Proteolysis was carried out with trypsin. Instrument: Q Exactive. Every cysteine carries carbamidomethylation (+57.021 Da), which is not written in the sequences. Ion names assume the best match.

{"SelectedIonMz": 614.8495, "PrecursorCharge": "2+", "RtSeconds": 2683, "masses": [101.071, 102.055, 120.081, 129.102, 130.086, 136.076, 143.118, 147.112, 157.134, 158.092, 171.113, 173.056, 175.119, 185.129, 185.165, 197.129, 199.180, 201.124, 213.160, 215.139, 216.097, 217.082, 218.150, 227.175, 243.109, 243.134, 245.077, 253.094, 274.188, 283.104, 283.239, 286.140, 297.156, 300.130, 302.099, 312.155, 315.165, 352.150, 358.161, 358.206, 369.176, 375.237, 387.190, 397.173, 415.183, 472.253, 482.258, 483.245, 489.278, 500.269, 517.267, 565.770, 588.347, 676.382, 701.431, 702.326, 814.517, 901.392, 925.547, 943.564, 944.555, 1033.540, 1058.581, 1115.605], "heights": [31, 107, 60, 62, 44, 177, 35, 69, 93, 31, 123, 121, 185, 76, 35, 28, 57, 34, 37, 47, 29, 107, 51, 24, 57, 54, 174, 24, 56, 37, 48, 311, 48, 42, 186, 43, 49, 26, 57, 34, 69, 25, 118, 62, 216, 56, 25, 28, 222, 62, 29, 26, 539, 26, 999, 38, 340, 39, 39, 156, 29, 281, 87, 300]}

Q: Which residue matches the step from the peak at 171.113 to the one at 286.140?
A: The match is aspartate (D): gap 115.027, residue mass 115.027.

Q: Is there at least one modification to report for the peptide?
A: No modification to report.

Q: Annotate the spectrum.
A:
* 102.055 = immonium E
* 143.118 = a2
* 158.092 = y1-NH3
* 171.113 = b2
* 173.056 = GD internal
* 175.119 = y1
* 185.165 = IV-CO internal
* 199.180 = II-CO internal
* 201.124 = TV internal
* 213.160 = IV internal
* 215.139 = EI-CO internal
* 216.097 = NT internal
* 217.082 = DE-CO internal
* 227.175 = II internal
* 243.134 = EI internal
* 245.077 = DE internal
* 274.188 = y2
* 286.140 = b3
* 297.156 = VNT-H2O internal
* 302.099 = GDE internal
* 315.165 = VNT internal
* 358.161 = DEI internal
* 358.206 = y3-NH3
* 375.237 = y3
* 387.190 = a4
* 397.173 = b4-H2O
* 415.183 = b4
* 472.253 = y4-NH3
* 489.278 = y4
* 588.347 = y5
* 701.431 = y6
* 814.517 = y7
* 925.547 = y8-H2O
* 943.564 = y8
* 1058.581 = y9
* 1115.605 = y10

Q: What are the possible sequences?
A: {"LGDEIIVNTVR": "near certain"}

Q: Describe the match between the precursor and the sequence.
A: The deviation from the calculated m/z of 614.8484 is +1.7 ppm.

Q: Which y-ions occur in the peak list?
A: y1, y2, y3, y4, y5, y6, y7, y8, y9 and y10.